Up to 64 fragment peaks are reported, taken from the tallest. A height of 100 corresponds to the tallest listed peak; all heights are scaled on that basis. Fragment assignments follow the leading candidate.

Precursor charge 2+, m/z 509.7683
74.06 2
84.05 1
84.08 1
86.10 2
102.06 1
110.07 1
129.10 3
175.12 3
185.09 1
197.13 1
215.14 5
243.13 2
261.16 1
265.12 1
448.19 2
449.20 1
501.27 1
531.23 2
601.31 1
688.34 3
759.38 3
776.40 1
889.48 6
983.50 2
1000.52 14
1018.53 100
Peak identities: {"y1": 175.12, "y7": 776.40, "y8": 889.48, "b2": 243.13, "y5-NH3": 601.31, "y6-NH3": 688.34, "y7-NH3": 759.38, "a1": 102.06, "a2": 215.14, "prec": 1018.53, "E-H2O immonium": 84.05, "L/I immonium": 86.10}
Top hit: ELASSERAR
Confidence: 0.90
Precursor error: +1.7 ppm; Taxon: Homo sapiens; Precursor neutral mass: 1017.522 Da

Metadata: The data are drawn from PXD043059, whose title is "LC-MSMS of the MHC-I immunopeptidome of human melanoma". The sample material stems from Homo sapiens. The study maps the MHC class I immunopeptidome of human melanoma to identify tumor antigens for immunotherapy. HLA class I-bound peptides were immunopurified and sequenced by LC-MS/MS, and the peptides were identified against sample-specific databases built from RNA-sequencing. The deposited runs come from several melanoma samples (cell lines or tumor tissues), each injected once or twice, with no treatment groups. Conditions of this sample: extract: MHC class I immunoprecipitated peptides. Digestion enzyme: none used. The mass spectrometer used for acquisition was orbitrap.